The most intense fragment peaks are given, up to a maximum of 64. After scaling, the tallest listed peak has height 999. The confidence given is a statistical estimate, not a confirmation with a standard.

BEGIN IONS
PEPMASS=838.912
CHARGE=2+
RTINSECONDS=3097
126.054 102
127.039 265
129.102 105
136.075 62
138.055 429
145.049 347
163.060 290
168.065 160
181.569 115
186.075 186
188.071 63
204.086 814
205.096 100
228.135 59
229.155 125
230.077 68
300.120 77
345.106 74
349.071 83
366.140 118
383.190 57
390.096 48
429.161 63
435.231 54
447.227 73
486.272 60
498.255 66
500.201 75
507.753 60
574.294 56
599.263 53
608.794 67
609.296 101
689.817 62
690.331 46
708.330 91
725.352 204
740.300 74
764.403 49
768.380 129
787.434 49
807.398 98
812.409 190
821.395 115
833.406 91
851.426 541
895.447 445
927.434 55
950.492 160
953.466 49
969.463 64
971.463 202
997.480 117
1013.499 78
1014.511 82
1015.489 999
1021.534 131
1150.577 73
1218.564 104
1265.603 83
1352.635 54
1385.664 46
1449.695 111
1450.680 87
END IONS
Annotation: 435.231 = y3 | 764.403 = y6 | 851.426 = y7 | 950.492 = y8 | 1021.534 = y9 | 1150.577 = y10 | 1265.603 = y11 | 1352.635 = y12 | 1449.695 = y13 | 725.352 = y13++ | 228.135 = b2 | 787.434 = y7-CH4SO | 833.406 = y7-H2O
Suggested sequence: INPSDEAVSTEVRLM[Oxidation]
Estimated probability: 0.99
Elemental formula: C69H117N19O27S | Calculated mass: 1675.8087 Da | Matched intensity: 18% | Bonds covered: 9 of 14 | Protein: Microtubule-associated protein 1B (MAP1B, P46821) | Location: 113-127 | Termini: one end was not made by the enzyme

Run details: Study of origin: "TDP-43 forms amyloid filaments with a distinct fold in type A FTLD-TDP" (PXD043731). Organism(s): Homo sapiens. Sarkosyl-insoluble, pronase-treated TDP-43 filaments dissolved in HFIP, reduced, alkylated, chymotrypsin-digested, STAGE-tip fractionated; nanoLC C18 (HSS T3) on Orbitrap Eclipse, DDA HCD MS2. The proteins underwent chymotrypsin digestion. Recorded with HCD fragmentation (instrument: Orbitrap Eclipse).